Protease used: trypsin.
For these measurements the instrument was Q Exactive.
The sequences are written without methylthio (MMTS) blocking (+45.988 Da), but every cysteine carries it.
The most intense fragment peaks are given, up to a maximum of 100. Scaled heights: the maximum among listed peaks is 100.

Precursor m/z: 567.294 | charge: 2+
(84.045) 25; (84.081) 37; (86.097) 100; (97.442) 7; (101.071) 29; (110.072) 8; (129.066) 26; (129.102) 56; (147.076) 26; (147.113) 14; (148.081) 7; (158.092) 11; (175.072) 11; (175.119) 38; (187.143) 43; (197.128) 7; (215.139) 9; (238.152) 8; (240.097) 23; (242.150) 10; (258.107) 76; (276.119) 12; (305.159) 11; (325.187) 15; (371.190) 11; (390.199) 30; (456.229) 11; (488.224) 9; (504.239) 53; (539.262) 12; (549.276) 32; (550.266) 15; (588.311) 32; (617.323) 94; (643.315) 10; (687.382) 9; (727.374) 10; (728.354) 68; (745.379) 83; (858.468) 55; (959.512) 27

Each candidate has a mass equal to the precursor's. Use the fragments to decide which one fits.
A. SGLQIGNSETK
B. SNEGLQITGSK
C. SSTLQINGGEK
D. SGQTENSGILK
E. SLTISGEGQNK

Candidate C: SSTLQINGGEK.

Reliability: 0.99
Ions assigned:
| m/z | ion |
|---|---|
| 84.05 | Imm-E-H2O |
| 84.08 | Imm-K-NH3 |
| 86.10 | Imm-L/I |
| 101.07 | Imm-Q |
| 129.10 | y1-H2O |
| 147.08 | a2 |
| 147.11 | y1 |
| 175.07 | b2 |
| 187.14 | int(TL-CO) |
| 197.13 | int(TL-H2O) |
| 215.14 | int(TL) |
| 242.15 | int(LQ) |
| 258.11 | b3-H2O |
| 276.12 | b3 |
| 371.19 | b4-H2O |
| 390.20 | y4 |
| 504.24 | y5 |
| 617.32 | y6 |
| 728.35 | y7-NH3 |
| 745.38 | y7 |
| 858.47 | y8 |
| 959.51 | y9 |